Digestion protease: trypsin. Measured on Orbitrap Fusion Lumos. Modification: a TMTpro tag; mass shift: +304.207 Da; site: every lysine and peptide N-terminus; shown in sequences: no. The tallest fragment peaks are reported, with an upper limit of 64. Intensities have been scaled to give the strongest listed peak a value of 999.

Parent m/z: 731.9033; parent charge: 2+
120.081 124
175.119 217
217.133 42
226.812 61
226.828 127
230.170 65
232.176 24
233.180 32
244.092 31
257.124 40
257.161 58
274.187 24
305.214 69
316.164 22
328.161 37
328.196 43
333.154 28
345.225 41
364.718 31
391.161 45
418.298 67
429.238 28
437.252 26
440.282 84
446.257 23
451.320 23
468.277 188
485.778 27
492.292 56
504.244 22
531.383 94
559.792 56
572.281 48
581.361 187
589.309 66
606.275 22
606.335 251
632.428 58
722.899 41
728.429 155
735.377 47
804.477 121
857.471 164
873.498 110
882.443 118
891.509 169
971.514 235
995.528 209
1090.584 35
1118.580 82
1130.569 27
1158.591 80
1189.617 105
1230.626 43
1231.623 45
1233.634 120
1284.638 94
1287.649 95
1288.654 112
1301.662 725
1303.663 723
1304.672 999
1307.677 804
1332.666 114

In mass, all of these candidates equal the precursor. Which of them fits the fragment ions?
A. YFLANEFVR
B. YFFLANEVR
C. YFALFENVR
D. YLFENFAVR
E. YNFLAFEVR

Option D. Matches (b and y ions) = 7 for A, 5 for B, 5 for C, 15 for D and 5 for E.

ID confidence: 99%
What each peak is:
ion	m/z
y5	606.335
b5	971.514
y1	175.119
y8	995.528
b1	468.277
b2	581.361
b4	857.471
b3	728.429
immonium F	120.081
y7	882.443
b7	1189.617
a1	440.282
b6	1118.580
whole tag	305.214
y5-NH3	589.309
y2-NH3	257.161
y4	492.292
y6	735.377
int(FEN)	391.161
y3-NH3	328.196
prec-H2O++	722.899
y3	345.225
a6	1090.584
int(NFA)	333.154
y2	274.187
int(LFEN)	504.244